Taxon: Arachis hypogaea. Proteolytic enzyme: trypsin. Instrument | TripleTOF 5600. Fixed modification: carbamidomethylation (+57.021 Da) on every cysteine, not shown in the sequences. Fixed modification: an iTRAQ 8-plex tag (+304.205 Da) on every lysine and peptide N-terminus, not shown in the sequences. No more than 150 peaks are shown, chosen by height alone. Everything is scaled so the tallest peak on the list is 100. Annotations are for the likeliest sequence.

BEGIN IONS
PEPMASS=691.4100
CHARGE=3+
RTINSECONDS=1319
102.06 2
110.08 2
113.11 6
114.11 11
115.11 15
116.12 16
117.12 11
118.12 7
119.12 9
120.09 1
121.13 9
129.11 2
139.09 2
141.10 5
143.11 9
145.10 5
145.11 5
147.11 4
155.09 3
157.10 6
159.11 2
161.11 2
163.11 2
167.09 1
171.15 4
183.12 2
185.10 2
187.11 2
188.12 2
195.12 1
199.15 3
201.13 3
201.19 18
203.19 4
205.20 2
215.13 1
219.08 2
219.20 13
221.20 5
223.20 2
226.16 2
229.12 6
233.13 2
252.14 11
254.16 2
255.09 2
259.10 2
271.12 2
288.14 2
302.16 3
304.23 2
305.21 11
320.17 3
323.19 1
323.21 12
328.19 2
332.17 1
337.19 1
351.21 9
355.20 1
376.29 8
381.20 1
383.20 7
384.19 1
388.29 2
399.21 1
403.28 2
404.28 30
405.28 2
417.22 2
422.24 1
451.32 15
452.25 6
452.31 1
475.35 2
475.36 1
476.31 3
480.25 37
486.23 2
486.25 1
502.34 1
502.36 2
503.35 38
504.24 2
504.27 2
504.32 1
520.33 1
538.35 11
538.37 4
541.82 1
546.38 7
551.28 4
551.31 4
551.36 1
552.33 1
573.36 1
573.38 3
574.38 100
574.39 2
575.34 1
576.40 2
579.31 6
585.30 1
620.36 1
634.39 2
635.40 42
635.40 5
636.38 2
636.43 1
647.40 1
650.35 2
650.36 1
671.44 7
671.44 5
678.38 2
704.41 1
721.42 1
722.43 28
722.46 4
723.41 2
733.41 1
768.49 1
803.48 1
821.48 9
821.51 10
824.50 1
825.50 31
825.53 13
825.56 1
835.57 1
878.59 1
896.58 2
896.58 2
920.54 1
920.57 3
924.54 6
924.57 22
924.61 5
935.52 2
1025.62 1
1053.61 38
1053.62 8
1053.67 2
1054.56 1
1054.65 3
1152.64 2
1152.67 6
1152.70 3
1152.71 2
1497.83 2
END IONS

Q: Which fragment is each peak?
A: reporter ion (113.11), reporter ion (114.11), reporter ion (115.11), reporter ion (116.12), reporter ion (117.12), reporter ion (118.12), reporter ion (119.12), y1^2+ (226.16), intact tag (305.21), a1 (376.29), b1 (404.28), b1 isotope (405.28), y1 (451.32), a2 (475.35), b2 (503.35), y2-H2O (520.33), y2 (538.35), a3 (546.38), b3 (574.38), int PPGVEV (579.31), y3 (635.40), b4 (671.44), y4-H2O (704.41), y4 (722.43), b5 (768.49), y5-H2O (803.48), y5 (821.51), b6 (825.50), a7 (896.58), y6 (920.57), b7 (924.57), a8 (1025.62), b8 (1053.62), b9 (1152.70)

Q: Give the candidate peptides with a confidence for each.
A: VVAPPGVEVVVSPSK (0.99)

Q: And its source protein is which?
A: Subtilisin-like protease SBT1.4 (Ahy_B09g095895, A0A444XH30), residues 713 to 727 (not unique: other genes encoding it, 1).